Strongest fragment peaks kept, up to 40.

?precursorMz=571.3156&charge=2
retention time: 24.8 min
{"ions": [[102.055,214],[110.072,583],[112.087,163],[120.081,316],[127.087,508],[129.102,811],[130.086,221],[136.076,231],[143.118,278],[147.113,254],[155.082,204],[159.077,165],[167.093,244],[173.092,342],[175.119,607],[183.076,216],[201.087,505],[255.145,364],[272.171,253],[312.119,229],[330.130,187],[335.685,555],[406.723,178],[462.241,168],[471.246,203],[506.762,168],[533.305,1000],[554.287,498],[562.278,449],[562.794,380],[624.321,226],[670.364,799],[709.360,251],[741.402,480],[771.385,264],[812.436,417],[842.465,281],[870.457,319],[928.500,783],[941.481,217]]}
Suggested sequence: [Carbamidomethyl]-RPANQFVPR
Certainty: moderate
Neutral mass: 1140.617 Da
Peak identities: 928.500: y8, 175.119: y1, 255.145: y2-NH3, 870.457: b7, 120.081: F immonium, 842.465: a7, 771.385: b6, 272.171: y2, 624.321: b5, 112.087: R-NH3 immonium

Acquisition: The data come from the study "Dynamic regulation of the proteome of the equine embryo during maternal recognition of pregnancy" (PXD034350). The sample was sourced from Equus caballus. Recorded for this sample: material: embryo (conceptus). Enzyme used for proteolysis: trypsin. Mass spectrometer: Q Exactive HF. Fragmentation method: HCD.